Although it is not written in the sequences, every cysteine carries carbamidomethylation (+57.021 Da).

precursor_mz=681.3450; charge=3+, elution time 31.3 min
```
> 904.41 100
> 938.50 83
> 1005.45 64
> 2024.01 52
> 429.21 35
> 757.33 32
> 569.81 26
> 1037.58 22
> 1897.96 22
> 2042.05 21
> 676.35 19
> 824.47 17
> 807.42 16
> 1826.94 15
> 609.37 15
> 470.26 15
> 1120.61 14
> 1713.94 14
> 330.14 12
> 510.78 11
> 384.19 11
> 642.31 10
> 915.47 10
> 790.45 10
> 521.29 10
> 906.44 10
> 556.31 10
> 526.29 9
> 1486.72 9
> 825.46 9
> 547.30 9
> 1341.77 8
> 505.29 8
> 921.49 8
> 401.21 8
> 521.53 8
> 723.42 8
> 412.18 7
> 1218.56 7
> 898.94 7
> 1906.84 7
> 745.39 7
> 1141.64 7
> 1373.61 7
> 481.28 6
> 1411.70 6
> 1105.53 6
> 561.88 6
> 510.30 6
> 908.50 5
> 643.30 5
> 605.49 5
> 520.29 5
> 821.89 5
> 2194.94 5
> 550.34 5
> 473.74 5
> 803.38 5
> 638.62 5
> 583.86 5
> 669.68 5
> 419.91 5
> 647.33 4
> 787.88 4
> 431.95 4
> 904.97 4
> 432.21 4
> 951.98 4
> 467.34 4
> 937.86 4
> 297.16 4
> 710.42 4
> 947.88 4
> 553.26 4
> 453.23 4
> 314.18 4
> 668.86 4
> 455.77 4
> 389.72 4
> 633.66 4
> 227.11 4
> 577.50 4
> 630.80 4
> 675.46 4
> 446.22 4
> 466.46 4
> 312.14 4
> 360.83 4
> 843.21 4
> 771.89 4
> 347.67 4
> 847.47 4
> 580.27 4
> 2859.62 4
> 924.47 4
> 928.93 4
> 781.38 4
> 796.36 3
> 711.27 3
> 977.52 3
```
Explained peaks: y6+ 642.31, y7+ 757.33, y8+ 904.41, y9+ 1005.45, y11+ 1218.56, y15++ 807.42, y17+ 1826.94, y18+ 1897.96, b4+ 330.14, b5+ 429.21, b9+ 824.47, b10+ 938.50, b11+ 1037.58, b12++ 569.81, b16++ 787.88, y17-H2O++ 904.97, b4-H2O+ 312.14, b5-NH3+ 412.18, b10-NH3+ 921.49, b11-NH3++ 510.78, b12-H2O+ 1120.61, internal PGINV 481.28
Leading candidate: SGANVKPGINVTFDSSYGTK 0.99
Mods: none
Error: +0.8 ppm
Matched intensity: 49%
Backbone bonds with an ion: 11 of 19
Precursor neutral mass: 2041.013 Da

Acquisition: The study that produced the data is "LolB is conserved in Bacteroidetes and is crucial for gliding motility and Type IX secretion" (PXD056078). Derived from Flavobacterium johnsoniae. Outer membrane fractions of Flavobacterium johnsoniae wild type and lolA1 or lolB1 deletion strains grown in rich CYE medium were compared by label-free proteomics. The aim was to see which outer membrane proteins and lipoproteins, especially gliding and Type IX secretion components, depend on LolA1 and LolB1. Digestion of the proteins employed trypsin. The mass spectrometer was timsTOF Pro.